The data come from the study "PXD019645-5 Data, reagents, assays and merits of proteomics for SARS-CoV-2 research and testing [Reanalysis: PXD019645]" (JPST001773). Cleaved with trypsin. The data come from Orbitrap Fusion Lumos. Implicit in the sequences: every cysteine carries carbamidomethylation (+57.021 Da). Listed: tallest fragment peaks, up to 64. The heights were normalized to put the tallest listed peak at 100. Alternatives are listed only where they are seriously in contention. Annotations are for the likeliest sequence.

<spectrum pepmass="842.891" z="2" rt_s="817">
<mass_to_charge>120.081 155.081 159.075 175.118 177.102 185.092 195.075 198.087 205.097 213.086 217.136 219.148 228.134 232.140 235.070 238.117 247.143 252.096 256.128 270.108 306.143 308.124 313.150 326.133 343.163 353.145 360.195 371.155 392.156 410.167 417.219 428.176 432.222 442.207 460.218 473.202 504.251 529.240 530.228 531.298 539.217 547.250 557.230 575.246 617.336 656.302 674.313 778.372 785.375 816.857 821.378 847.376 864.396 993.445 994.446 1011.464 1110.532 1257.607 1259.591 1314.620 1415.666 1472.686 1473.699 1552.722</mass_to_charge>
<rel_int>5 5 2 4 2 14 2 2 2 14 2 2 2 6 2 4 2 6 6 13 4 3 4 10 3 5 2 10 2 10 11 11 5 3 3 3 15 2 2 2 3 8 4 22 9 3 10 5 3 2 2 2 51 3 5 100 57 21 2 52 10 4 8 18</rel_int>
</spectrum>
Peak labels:
  175.118 y1
  232.140 y2
  360.195 y3
  417.219 y4
  504.251 y5
  617.336 y6
  864.396 y8
  1011.464 y9
  1110.532 y10
  1257.607 y11
  1314.620 y12
  1415.666 y13
  1472.686 y14
  785.375 y15 2+
  213.086 b2
  270.108 b3
  371.155 b4
  428.176 b5
  575.246 b6
  674.313 b7
  821.378 b8
  847.376 y8-NH3
  993.445 y9-H2O
  994.446 y9-NH3
  1552.722 y15-NH3
  195.075 b2-H2O
  252.096 b3-H2O
  353.145 b4-H2O
  410.167 b5-H2O
  557.230 b6-H2O
  656.302 b7-H2O
  185.092 a2
  343.163 a4
  547.250 a6
  155.081 internal-PG
  159.075 internal-GT
  177.102 internal-GF-CO
  205.097 internal-GF
  219.148 internal-FV-CO
  238.117 internal-PGT-H2O
  247.143 internal-FV
  256.128 internal-PGT
  306.143 internal-TGF
  313.150 internal-PGTG
  460.218 internal-PGTGF
  120.081 immonium F
Suggested sequence: DPGTGFVFSCLSGQGR
Estimated confidence: 99%
Runners-up: -
Mods: only the fixed ones
Elemental formula: C72H109N21O24S
Explained intensity: 91%
Precursor neutral mass: 1683.767 Da
Stretches of unproven order: S9-C10